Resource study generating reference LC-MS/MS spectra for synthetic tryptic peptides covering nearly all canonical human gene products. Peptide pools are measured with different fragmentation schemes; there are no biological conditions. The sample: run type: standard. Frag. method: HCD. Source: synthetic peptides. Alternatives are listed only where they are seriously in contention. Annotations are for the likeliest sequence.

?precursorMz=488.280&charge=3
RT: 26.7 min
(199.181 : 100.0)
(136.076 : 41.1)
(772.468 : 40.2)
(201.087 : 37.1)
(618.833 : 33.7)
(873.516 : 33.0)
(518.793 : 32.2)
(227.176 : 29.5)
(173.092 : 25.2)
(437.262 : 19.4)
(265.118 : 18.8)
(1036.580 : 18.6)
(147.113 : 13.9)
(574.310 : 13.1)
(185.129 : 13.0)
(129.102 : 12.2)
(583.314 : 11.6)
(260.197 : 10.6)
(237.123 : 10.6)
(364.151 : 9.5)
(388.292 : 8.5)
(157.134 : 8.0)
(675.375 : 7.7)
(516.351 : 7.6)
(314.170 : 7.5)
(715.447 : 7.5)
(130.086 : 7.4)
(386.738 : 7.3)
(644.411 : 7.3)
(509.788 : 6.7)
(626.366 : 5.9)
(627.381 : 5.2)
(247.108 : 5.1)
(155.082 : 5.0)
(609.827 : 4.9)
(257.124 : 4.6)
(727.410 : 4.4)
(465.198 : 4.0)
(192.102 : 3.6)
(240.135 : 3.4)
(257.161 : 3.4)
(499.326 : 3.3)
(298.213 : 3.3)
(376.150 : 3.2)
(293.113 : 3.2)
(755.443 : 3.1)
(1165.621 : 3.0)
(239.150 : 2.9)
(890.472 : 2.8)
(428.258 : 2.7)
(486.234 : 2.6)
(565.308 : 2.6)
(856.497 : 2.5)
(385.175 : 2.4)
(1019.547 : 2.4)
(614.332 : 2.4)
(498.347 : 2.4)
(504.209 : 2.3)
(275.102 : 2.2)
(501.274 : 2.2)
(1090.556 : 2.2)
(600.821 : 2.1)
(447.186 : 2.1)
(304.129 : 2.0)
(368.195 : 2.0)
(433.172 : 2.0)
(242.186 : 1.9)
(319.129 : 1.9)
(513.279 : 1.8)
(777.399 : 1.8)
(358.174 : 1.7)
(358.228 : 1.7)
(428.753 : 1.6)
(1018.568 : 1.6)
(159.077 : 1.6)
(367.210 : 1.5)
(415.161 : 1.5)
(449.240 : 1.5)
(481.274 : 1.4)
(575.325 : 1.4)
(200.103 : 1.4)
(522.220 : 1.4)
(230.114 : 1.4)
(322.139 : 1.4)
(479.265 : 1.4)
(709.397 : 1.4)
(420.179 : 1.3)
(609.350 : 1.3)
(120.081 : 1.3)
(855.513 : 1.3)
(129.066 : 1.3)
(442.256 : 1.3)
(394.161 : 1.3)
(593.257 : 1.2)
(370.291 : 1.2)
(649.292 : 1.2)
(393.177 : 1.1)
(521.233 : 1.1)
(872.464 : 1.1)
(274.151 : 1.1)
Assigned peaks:
ion	m/z
int(GA)	129.07
y1-H2O	129.10
y1-NH3	130.09
imm(Y)	136.08
y1	147.11
int(LA-CO)	157.13
int(TG)	159.08
int(AE-CO)	173.09
int(LA)	185.13
a2	199.18
int(AQ)	200.10
int(AE)	201.09
b2	227.18
int(TGA)	230.11
int(YT-CO)	237.12
y2-H2O	242.19
int(YT-H2O)	247.11
int(QQ)	257.12
int(QK)	257.16
y2	260.20
int(YT)	265.12
int(EY-H2O)	275.10
int(EY)	293.11
b3	298.21
int(YTG-H2O)	304.13
int(LAE)	314.17
int(YTG)	322.14
int(TGAQ)	358.17
y6^2	358.23
int(AEY)	364.15
int(EYT-H2O)	376.15
y7^2	386.74
y3	388.29
int(YTGA)	393.18
int(EYT)	394.16
y8-H2O^2	428.26
y8-NH3^2	428.75
y8^2	437.26
int(AEYT)	465.20
y4-NH3	499.33
y9-H2O^2	509.79
y4	516.35
y9^2	518.79
y10-H2O^2	574.31
y10^2	583.31
y11-H2O^2	609.83
y11^2	618.83
y5-NH3	627.38
y5	644.41
y12^2	675.38
y6	715.45
y7-NH3	755.44
y7	772.47
y8-H2O	855.51
y8-NH3	856.50
y8	873.52
y9-H2O	1018.57
y9-NH3	1019.55
y9	1036.58
y10	1165.62
Sequence: LLAEYTGAQQKLK, probability 0.99
Modified residues: none
Theoretical neutral mass: 1461.8191 Da
Backbone bonds with an ion: 12 of 12
Stretches of unproven order: none